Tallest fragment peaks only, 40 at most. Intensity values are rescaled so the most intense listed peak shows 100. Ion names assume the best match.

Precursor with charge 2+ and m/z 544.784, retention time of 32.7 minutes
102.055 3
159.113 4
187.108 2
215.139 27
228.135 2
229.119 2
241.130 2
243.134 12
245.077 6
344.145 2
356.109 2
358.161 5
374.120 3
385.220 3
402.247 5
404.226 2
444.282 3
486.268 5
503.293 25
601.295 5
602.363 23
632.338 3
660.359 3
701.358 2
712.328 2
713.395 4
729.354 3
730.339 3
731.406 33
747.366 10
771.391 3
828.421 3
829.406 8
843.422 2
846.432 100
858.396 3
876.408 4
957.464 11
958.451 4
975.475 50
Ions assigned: 102.06 is E immonium, 215.14 is a2, 228.14 is y2-H2O, 229.12 is y2-NH3, 243.13 is b2, 245.08 is internal-ED, 344.15 is internal-DEV, 356.11 is internal-EDE-H2O, 358.16 is b3, 374.12 is internal-EDE, 385.22 is y3-NH3, 402.25 is y3, 486.27 is y4-NH3, 503.29 is y4, 602.36 is y5, 713.40 is y6-H2O, 731.41 is y6, 828.42 is y7-H2O, 829.41 is y7-NH3, 843.42 is b7, 846.43 is y7, 957.46 is y8-H2O, 958.45 is y8-NH3, 975.48 is y8
Ranked matches:
1) IEDEVTRQV, probability 90%
2) LEDEVTRNL, probability 5%
The evidence is split between these peptides.
Modified residues: none
Elemental formula: C45H77N13O18
Calculated monoisotopic mass: 1087.5510 Da
Bond coverage: 7 of 8
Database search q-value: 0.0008
Observed mass: 1087.553 Da
Stretches of unproven order: Q8-V9

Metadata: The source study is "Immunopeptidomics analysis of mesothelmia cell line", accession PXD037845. Source species: Homo sapiens. No protease was used to prepare these peptides. Acquired on Orbitrap Fusion.